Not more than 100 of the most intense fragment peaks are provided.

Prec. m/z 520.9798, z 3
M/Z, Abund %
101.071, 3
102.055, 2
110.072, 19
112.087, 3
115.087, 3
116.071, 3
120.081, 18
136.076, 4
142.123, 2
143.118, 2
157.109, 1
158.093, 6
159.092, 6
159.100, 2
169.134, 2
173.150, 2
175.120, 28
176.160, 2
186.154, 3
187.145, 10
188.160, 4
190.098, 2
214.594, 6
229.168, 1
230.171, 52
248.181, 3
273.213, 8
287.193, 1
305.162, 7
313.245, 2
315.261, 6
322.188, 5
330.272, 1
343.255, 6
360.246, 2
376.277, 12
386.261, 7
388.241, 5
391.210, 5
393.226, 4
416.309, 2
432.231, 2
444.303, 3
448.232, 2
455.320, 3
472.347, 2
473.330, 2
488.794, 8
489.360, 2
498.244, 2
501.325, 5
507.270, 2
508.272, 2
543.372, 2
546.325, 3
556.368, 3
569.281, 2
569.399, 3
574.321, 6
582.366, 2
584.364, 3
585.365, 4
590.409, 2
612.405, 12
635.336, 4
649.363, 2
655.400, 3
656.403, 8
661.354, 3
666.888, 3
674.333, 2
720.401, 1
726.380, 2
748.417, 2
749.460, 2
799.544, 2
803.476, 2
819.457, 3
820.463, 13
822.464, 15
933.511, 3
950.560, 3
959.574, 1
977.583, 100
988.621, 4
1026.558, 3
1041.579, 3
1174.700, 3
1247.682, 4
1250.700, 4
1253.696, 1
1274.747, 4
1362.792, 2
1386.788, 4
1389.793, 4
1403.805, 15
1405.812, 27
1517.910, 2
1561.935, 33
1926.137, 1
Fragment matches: 112.087 immonium R-NH3, 157.109 y1-H2O, 158.093 y1-NH3, 159.092 immonium W, 175.120 y1, 230.171 whole tag, 287.193 b1, 360.246 a2, 388.241 b2, 546.325 a3, 574.321 b3, 612.405 y3-NH3, 661.354 b4, 799.544 y5, 1274.747 y9
Peptide candidates:
- (+229.16)-GTWSTGLPK(+229.16)R: 0.90
Modifications: a TMT 6/10/11-plex tag on the N-terminus and a TMT 6/10/11-plex tag on K9; Precursor mass error: -0.9 ppm; Share of listed intensity explained: 22%; Backbone bonds with an ion: 6 of 9; Protein: Polyglutamine-binding protein 1 (PQBP1, O60828); Location: 215-224; Taxon: Homo sapiens; Residues the ladder does not order: G6-K9

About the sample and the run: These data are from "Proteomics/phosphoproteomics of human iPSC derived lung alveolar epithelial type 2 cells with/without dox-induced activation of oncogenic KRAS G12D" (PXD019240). This one is from Homo sapiens. The sample: strain: iPSC line with NKX2-1 GFP and SFTPC tdTomato reporters; material: iPSC-derived alveolar epithelial type 2 cells; genotype: doxycycline-inducible KRAS G12D in AAVS1; extract: whole proteome; tmt mix: doxycycline vs vehicle. Digestion was done with trypsin. MS/MS acquired on Q Exactive HF-X. These are deconvoluted peaks, so an ion of higher charge, the precursor included, can appear at its 1+ m/z.